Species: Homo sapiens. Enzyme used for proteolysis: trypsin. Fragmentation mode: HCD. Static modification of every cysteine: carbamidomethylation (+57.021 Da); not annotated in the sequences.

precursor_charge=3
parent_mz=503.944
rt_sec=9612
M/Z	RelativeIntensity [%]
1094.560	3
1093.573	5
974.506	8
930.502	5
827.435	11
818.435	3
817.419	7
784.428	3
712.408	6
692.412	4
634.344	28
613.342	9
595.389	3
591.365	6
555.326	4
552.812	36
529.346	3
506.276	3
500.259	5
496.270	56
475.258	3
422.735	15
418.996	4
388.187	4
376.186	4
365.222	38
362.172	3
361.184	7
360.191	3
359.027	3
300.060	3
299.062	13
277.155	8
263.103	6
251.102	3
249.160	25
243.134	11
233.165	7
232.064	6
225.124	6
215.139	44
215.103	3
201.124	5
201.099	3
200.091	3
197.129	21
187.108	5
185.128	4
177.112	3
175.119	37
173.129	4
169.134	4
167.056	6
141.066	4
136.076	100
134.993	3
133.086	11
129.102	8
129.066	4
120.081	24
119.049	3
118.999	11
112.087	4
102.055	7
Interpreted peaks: [(175.119, "y1 +R"), (361.184, "y3 +AD"), (365.222, "y6²⁺ +VLR"), (422.735, "y7²⁺ +D"), (496.270, "y8²⁺ +F"), (552.812, "y9²⁺ +L"), (634.344, "y10²⁺ +Y"), (243.134, "b2 +EL"), (500.259, "y4-NH3"), (613.342, "y5-NH3"), (712.408, "y6-NH3"), (827.435, "y7-NH3"), (974.506, "y8-NH3"), (225.124, "b2-H2O"), (388.187, "b3-H2O"), (102.055, "a1"), (215.139, "a2"), (187.108, "internal DV-CO"), (215.103, "internal DV"), (249.160, "internal LY-CO"), (263.103, "internal FD"), (277.155, "internal LY"), (362.172, "internal FDV"), (376.186, "internal LFD"), (475.258, "internal LFDV"), (112.087, "imm(R-NH3)"), (120.081, "imm(F)"), (136.076, "imm(Y)")]
Suggested sequence: ELYLFDVLRADR - high
Theoretical neutral mass: 1508.7987 Da
Matched intensity: 73%
Species: Homo sapiens
Observed mass: 1508.810 Da